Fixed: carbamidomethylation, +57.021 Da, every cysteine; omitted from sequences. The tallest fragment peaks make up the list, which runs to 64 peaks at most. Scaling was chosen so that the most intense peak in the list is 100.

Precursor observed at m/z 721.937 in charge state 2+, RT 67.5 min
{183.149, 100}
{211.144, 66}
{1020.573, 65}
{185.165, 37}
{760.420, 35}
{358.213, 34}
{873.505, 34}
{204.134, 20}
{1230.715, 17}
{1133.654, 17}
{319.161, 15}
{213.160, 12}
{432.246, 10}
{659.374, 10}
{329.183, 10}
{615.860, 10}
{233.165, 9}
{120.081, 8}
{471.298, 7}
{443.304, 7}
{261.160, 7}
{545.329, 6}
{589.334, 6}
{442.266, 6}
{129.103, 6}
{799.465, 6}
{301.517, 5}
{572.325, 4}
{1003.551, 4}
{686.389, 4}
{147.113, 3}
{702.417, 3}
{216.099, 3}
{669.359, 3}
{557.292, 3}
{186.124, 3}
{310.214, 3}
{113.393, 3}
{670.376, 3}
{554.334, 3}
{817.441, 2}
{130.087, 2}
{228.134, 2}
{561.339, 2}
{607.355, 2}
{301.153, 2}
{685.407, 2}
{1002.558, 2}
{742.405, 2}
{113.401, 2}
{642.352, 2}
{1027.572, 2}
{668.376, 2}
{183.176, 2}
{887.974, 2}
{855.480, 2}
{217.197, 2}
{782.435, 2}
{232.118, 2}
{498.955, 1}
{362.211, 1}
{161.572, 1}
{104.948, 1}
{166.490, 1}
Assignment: VIPLFITNLLDGK 0.99
Modified residues: none
Formula: C69H115N15O18
Theoretical neutral mass: 1441.8545 Da
Bond coverage: 11 of 12
Taxon: Streptomyces peucetius
Order taken from the database: V1-I2
Fragment ions:
internal IP-28 183.15
internal IP 211.14
y9 1020.57
a2 185.17
y7 760.42
internal PLF 358.21
y8 873.51
y2 204.13
y11 1230.72
y10 1133.65
y3 319.16
b2 213.16
y4 432.25
y6 659.37
internal ITN 329.18
y11^2 615.86
internal LF-28 233.17
F immonium 120.08
internal IPLF 471.30
internal LF 261.16
y5 545.33
internal ITNL 442.27
y1-18 129.10
y9-17 1003.55
internal PLFITN 686.39
y1 147.11
internal TN 216.10
y2-18 186.12
b3 310.21
y1-17 130.09
internal NL 228.13
y3-18 301.15
y9-18 1002.56
y7-18 742.41
y6-17 642.35

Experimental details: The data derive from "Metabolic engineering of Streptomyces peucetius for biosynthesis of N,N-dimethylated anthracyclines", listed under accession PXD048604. Sample origin: Streptomyces peucetius subsp. caesius. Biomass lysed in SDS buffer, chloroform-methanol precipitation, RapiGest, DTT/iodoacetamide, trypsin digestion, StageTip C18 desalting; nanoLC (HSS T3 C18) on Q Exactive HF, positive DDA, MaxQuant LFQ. The digest was prepared with trypsin. The measurements used Q Exactive HF as the mass spectrometer and HCD for fragmentation.